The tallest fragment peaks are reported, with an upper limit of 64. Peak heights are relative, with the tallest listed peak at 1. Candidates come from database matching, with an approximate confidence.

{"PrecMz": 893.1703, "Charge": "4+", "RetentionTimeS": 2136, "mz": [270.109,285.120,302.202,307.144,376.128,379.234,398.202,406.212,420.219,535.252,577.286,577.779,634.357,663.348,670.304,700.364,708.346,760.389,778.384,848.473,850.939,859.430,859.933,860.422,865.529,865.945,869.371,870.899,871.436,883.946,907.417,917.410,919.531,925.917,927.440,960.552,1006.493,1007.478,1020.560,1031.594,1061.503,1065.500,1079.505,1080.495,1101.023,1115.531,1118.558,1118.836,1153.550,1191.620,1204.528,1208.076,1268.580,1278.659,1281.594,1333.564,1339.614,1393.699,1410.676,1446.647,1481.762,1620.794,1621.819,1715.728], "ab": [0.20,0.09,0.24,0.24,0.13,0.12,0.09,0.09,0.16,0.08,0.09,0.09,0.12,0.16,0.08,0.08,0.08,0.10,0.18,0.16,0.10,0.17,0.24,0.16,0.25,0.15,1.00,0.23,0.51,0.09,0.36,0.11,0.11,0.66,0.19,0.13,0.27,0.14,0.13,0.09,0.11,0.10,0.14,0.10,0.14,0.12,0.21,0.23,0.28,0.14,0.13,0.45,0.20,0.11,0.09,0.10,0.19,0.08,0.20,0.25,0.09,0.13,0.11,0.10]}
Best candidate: SQC(cam)LSEVERDELPGDLPPLAADFVEDKEVC(cam)K plus an aluminium ion in place of three protons (+23.958 Da), site not determined
Match confidence: very likely, 90%
Peak annotations:
  307.144 y2+
  376.128 b3+
  379.234 PPLA internal
  406.212 y3+
  535.252 y4+
  577.286 y9++
  663.348 y5+
  670.304 y11++
  778.384 y6+
  859.430 y15++
  859.933 y15++ M+1
  907.417 y7+
  1006.493 y8+
  1065.500 y28+++
  1080.495 b19++
  1118.836 y29+++
  1153.550 y9+
  1204.528 b10+
  1268.580 y10+
  1333.564 b11+
  1339.614 y11+
  1410.676 y12+
  1446.647 b12+
  1620.794 y14+

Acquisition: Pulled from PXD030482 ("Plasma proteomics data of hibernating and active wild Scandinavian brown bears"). Taxon: Ursus arctos arctos. The sample: material: blood plasma (EDTA); extract: 50K MWCO filter permeate. Proteins were subjected to digestion with trypsin. Peptides were fragmented with HCD and the spectra were recorded on Q Exactive HF.